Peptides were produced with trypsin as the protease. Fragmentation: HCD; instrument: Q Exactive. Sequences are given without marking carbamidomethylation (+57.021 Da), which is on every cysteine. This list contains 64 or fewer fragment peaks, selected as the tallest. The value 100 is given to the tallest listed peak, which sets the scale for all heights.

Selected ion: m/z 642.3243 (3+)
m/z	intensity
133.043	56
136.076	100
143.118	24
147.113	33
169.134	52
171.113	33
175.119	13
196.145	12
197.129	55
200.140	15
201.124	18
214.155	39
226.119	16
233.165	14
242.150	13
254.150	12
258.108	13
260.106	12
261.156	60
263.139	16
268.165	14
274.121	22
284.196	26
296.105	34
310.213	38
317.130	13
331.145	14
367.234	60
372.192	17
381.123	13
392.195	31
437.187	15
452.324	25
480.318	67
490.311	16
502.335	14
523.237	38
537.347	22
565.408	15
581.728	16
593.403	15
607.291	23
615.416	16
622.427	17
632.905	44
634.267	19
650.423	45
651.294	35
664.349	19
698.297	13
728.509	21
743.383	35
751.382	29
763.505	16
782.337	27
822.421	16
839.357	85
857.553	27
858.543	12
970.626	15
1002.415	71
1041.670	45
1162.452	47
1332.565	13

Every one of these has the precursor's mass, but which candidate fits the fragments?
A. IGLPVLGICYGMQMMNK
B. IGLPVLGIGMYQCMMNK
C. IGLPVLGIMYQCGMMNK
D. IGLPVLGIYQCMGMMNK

A, namely IGLPVLGICYGMQMMNK. Totals of matched b and y ions: 17 for A, 13 for B, 13 for C and 13 for D.

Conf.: confident, 99%
Fragment annotation:
| m/z | ion |
|---|---|
| 133.043 | imm. C(cam) |
| 136.076 | imm. Y |
| 143.118 | a2 |
| 147.113 | y1 |
| 169.134 | PV-CO internal |
| 171.113 | b2 |
| 197.129 | PV internal |
| 260.106 | MQ internal |
| 261.156 | y2 |
| 268.165 | GLP internal |
| 274.121 | IC internal |
| 284.196 | b3 |
| 310.213 | LPV internal |
| 317.130 | GMQ internal |
| 331.145 | GIC internal |
| 367.234 | GLPV internal |
| 381.123 | CYG internal |
| 392.195 | y3 |
| 437.187 | ICY internal |
| 452.324 | a5 |
| 480.318 | b5 |
| 523.237 | y4 |
| 565.408 | a6 |
| 581.728 | y9^2 |
| 593.403 | b6 |
| 622.427 | a7 |
| 634.267 | y5-NH3 |
| 650.423 | b7 |
| 651.294 | y5 |
| 763.505 | b8 |
| 782.337 | y6 |
| 839.357 | y7 |
| 1002.415 | y8 |
| 1162.452 | y9 |
| 1332.565 | y11 |